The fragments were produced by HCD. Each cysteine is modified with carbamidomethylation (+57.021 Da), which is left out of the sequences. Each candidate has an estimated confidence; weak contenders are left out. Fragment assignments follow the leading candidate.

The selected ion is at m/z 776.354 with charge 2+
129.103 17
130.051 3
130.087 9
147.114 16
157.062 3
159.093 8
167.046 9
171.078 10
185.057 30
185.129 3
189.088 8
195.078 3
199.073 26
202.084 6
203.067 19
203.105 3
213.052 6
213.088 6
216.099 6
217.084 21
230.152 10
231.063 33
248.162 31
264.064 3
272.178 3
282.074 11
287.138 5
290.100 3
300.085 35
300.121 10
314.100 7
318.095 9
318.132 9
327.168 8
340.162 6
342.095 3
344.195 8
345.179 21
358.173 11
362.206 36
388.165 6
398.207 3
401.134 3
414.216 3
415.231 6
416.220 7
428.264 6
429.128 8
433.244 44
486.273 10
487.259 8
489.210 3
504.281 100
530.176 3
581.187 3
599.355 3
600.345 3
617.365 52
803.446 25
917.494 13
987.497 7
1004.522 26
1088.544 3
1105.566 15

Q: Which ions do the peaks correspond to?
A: 147.114 y1, 248.162 y2, 362.206 y3, 433.244 y4, 504.281 y5, 617.365 y6, 803.446 y7, 917.494 y8, 1004.522 y9, 1105.566 y10, 231.063 b2, 318.095 b3, 129.103 y1-H2O, 130.087 y1-NH3, 230.152 y2-H2O, 344.195 y3-H2O, 345.179 y3-NH3, 415.231 y4-H2O, 416.220 y4-NH3, 486.273 y5-H2O, 487.259 y5-NH3, 599.355 y6-H2O, 987.497 y9-NH3, 1088.544 y10-NH3, 213.052 b2-H2O, 300.085 b3-H2O, 429.128 b4-H2O, 530.176 b5-H2O, 203.067 a2, 290.100 a3, 171.078 int(TS-H2O), 185.129 int(IA), 189.088 int(TS), 199.073 int(SE-H2O), 202.084 int(SN), 216.099 int(NT), 217.084 int(SE), 287.138 int(ANT), 300.121 int(SET-H2O), 318.132 int(SET), 358.173 int(AANT), 388.165 int(SNW), 414.216 int(NWI), 489.210 int(TSNW), 159.093 immonium W

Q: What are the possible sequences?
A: DDSETSNWIAANTK - 0.99

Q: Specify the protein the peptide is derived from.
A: E3 ubiquitin-protein ligase ARIH1 (ARIH1, Q9Y4X5), residues 329 to 342.

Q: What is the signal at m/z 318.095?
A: The signal at m/z 318.095 is annotated b3: the first 3 residues (DDS), charge 1+.